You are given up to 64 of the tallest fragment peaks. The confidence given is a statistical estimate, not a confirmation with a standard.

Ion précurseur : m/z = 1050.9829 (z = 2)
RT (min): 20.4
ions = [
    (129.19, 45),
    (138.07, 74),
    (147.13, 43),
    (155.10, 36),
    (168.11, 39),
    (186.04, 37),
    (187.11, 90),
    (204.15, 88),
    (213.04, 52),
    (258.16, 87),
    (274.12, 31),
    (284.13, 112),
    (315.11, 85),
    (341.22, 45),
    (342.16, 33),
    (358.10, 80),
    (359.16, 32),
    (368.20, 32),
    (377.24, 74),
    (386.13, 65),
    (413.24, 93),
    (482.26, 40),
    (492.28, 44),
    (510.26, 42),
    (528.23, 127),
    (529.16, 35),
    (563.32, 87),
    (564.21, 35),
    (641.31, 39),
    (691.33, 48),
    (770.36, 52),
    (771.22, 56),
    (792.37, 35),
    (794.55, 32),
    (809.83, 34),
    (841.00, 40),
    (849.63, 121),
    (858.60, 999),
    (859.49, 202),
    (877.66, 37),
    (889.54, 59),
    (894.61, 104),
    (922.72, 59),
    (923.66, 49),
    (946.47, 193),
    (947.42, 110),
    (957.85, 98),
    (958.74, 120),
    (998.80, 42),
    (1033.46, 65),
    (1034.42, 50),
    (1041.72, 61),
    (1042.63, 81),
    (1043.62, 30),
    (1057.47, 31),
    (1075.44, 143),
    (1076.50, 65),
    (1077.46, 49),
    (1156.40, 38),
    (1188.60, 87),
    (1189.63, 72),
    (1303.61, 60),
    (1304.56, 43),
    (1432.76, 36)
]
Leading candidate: GEAGAPGEEDIQ[+0.9840]GPTKADTEK
Posterior probability: 98%
Next best: none close
Mods: deamidation on Q12; Molecular formula: C86H137N23O38; Mass error: +0.8 ppm; Cleavages seen: 16 of 20; Taxon: Homo sapiens
Peak identities: y1-H2O = 129.19 | y1 = 147.13 | b2 = 187.11 | b3 or y2-H2O = 258.16 | b4 = 315.11 | a5 = 358.10 | b5-H2O = 368.20 | y3 = 377.24 | b5 = 386.13 | y4 = 492.28 | y5 = 563.32 | y5 isotope = 564.21 | a8 = 641.31 | y6 = 691.33 | a9 = 770.36 | y7 = 792.37 | y15++ = 809.83 | y16-H2O++ = 849.63 | y16++ = 858.60 | y8 = 889.54 | y9 = 946.47 | y9 isotope = 947.42 | y19++ = 957.85 | y10-H2O = 1057.47 | y10 = 1075.44 | y10 isotope = 1076.50 | y11 = 1188.60 | y11 isotope = 1189.63 | y12 = 1303.61 | y12 isotope = 1304.56 | y13 = 1432.76

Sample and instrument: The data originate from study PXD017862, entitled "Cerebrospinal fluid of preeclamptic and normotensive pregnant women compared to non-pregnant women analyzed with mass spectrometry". The specimen is from Homo sapiens. The study asks whether pregnancy-related proteins in cerebrospinal fluid are associated with preeclampsia. CSF collected at spinal anesthesia from preeclamptic women, normotensive pregnant women and non-pregnant women was compared by label-free proteomics. Recorded for this sample: material: cerebrospinal fluid; clinical group: non-pregnant. Peptides were produced with trypsin as the protease. Recorded with HCD fragmentation (instrument: Orbitrap Fusion Lumos). Fragment m/z values are accurate only to about 0.5.